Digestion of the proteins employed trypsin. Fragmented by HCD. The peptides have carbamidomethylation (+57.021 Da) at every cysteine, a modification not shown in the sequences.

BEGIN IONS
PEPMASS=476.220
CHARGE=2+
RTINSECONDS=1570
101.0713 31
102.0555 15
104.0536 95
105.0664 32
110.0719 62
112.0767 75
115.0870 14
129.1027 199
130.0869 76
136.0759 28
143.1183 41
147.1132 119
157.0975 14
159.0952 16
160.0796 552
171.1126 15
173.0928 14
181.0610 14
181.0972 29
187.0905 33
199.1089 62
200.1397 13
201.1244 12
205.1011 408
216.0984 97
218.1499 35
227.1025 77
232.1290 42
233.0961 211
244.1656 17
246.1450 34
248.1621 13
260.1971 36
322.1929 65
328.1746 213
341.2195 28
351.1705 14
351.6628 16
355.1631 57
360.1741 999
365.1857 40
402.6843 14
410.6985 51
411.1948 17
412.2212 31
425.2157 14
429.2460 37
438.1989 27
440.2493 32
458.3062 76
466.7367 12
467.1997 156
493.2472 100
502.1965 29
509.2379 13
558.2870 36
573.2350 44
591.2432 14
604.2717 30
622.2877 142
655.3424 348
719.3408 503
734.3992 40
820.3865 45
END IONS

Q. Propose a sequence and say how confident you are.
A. MTPEQM[Oxidation]AK
Posterior probability: 0.99
Other candidates: n/a

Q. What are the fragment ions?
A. imm. Q = 101.0713, imm. E = 102.0555, imm. M = 104.0536, y1-H2O = 129.1027, y1-NH3 = 130.0869, y1 = 147.1132, internal-TP-CO = 171.1126, internal-TP-H2O = 181.0972, internal-TP = 199.1089, y2-H2O = 200.1397, y2-NH3 = 201.1244, a2 = 205.1011, y2 = 218.1499, internal-PE = 227.1025, b2 = 233.0961, y6-CH4SO(2+) = 328.1746, y6-H2O(2+) = 351.1705, y6-NH3(2+) = 351.6628, internal-PEQ = 355.1631, y6(2+) = 360.1741, y3 = 365.1857, y7(2+) = 410.6985, y4-CH4SO = 429.2460, y4 = 493.2472, internal-PEQM[Oxidation] = 502.1965, y5-CH4SO = 558.2870, internal-PEQM[Oxidation]A = 573.2350, y5-H2O = 604.2717, y5 = 622.2877, y6-CH4SO = 655.3424, y6 = 719.3408, y7 = 820.3865

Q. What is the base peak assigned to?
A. Identity of m/z 360.1741: y6(2+) - the last 6 residues (PEQMAK), charge 2+.